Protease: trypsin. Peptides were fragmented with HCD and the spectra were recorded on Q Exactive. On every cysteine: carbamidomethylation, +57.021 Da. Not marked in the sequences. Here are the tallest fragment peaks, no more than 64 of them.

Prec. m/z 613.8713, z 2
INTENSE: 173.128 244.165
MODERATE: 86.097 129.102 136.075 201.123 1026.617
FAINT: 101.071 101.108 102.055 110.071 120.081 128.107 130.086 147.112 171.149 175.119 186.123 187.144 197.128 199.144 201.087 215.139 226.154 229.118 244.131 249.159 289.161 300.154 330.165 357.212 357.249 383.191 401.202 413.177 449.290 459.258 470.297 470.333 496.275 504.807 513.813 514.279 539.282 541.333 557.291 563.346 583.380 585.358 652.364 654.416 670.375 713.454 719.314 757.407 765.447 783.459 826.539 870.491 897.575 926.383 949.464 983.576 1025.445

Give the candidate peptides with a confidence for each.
{"TVEAIKDILPK": 0.99}

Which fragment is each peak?
ion	m/z
immonium L/I	86.097
immonium K	101.108
immonium E	102.055
y1-H2O	129.102
y1-NH3	130.086
y1	147.112
a2	173.128
int EA	201.087
b2	201.123
y2-H2O	226.154
int VE	229.118
int KD	244.131
y2	244.165
int VEA	300.154
b3	330.165
int IKD	357.212
y3	357.249
b4-H2O	383.191
b4	401.202
y8(2+)	449.290
int IKDI	470.297
y4	470.333
b5-H2O	496.275
y9-H2O(2+)	504.807
y9(2+)	513.813
y10(2+)	563.346
y5	585.358
y6	713.454
b7	757.407
y7	826.539
b8	870.491
y8	897.575
b9	983.576
y9	1026.617

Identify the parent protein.
cysteine desulfurase (Cthe_1064, A3DEB7, Acetivibrio thermocellus), residues 368 to 378.

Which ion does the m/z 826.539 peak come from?
m/z 826.539 is assigned as y7, that is, the last 7 residues (IKDILPK), charge 1+.